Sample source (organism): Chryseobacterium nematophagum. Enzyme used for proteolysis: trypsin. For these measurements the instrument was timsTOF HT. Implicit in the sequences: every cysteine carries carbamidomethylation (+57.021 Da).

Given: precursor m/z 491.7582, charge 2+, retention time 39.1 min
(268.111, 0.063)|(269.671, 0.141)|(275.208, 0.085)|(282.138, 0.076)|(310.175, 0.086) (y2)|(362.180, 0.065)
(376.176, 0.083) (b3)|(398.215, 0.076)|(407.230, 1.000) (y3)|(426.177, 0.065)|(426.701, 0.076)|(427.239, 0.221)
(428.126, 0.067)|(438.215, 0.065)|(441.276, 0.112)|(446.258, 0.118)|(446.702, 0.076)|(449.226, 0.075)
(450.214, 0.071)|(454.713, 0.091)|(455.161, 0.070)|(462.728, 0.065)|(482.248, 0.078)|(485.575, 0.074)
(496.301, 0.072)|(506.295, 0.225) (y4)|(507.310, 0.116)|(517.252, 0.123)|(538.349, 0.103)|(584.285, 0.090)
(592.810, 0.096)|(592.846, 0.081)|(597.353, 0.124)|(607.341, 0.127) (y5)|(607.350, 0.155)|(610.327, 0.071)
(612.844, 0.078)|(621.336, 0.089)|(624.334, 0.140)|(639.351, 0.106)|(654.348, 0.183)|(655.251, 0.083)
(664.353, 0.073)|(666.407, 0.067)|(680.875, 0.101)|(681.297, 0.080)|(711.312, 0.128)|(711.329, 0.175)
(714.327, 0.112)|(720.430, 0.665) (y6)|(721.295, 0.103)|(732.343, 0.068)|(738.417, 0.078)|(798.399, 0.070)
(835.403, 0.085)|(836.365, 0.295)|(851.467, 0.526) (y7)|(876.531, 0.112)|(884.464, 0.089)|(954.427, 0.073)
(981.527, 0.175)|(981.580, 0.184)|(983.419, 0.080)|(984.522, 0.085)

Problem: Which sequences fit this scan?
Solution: MMLTVPYK
Probability correct: 0.99
Other contenders: none in contention

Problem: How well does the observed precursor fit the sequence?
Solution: The m/z should be 491.7586 in theory, so the error is -0.9 ppm.

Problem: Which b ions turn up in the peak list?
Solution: b3.

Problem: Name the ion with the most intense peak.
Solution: The ion y3 gives the peak at m/z 407.230; it corresponds to the last 3 residues (PYK), charge 1+.